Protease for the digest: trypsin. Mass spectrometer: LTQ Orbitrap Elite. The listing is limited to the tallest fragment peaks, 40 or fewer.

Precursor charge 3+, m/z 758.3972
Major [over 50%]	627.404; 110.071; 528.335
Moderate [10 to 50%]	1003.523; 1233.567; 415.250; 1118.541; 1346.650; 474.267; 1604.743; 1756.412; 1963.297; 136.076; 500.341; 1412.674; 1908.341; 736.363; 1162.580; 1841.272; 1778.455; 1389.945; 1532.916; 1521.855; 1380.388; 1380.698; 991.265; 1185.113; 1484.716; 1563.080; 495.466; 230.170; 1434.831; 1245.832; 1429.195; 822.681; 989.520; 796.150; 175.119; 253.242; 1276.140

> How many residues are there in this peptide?
The peptide has 18 residues.

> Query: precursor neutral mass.
2272.170 Da, the result of (m/z minus 1.00728) times 3.

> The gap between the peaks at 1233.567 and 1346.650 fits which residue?
The residue matching the gap of 113.083 is leucine or isoleucine (L/I), residue mass 113.084.

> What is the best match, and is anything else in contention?
- [TMT6plex]-GQLVHYIDDGPLFDGLER [99%]

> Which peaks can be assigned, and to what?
{"b4": 627.404, "Imm-H": 110.071, "b3": 528.335, "y9": 1003.523, "y11": 1233.567, "b2": 415.250, "y10": 1118.541, "y12": 1346.650, "y4": 474.267, "Imm-Y": 136.076, "a3": 500.341, "y6": 736.363, "tag ion": 230.170, "y1": 175.119}

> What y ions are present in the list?
y1, y4, y6, y9, y10, y11 and y12.

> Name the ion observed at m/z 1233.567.
It is y11 at m/z 1233.567: the last 11 residues (DDGPLFDGLER), charge 1+.

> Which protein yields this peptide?
Tyrosine-protein kinase (MGAL_10B023883, A0A8B6DJV8), residues 90 to 107.

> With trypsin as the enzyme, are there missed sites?
Zero missed sites.